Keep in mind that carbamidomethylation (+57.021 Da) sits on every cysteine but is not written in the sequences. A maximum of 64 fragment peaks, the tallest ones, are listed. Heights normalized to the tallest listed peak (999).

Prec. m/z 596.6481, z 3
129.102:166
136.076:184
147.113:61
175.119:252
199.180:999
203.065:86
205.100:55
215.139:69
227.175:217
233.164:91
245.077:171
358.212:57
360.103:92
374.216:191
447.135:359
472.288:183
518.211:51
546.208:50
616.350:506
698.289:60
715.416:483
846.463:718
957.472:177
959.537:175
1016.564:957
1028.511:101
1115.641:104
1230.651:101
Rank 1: LLSDEDVGLMVK[GG]QAR (confidence 99%)
Modified residues: a diglycine remnant of ubiquitin on K12 | Elemental formula: C75H130N22O26S | Precursor error: -1.3 ppm | Intensity explained: 81% | Bonds covered: 10 of 14 | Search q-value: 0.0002 | Protein's organism: Mus musculus | Measured neutral mass: 1786.922 Da
Marked peaks:
129.102:166 "?"
136.076:184 "?"
147.113:61 "?"
175.119:252 "y1"
199.180:999 "a2"
203.065:86 "int. SD"
205.100:55 "?"
215.139:69 "?"
227.175:217 "b2"
233.164:91 "?"
245.077:171 "int. DE"
358.212:57 "y5^2"
360.103:92 "int. DED"
374.216:191 "y3"
447.135:359 "int. SDED"
472.288:183 "?"
518.211:51 "?"
546.208:50 "?"
616.350:506 "y4"
698.289:60 "?"
715.416:483 "y5"
846.463:718 "y6"
957.472:177 "?"
959.537:175 "y7"
1016.564:957 "y8"
1028.511:101 "?"
1115.641:104 "y9"
1230.651:101 "y10"

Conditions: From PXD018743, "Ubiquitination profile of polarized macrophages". Sample origin: Mus musculus. Sample conditions: material: macrophages; treatment: interleukin-4; extract: K-ε-GG ubiquitin remnant peptide enrichment. Digestion of the proteins employed trypsin. The mass spectrometer used was Q Exactive, with HCD as the fragmentation method.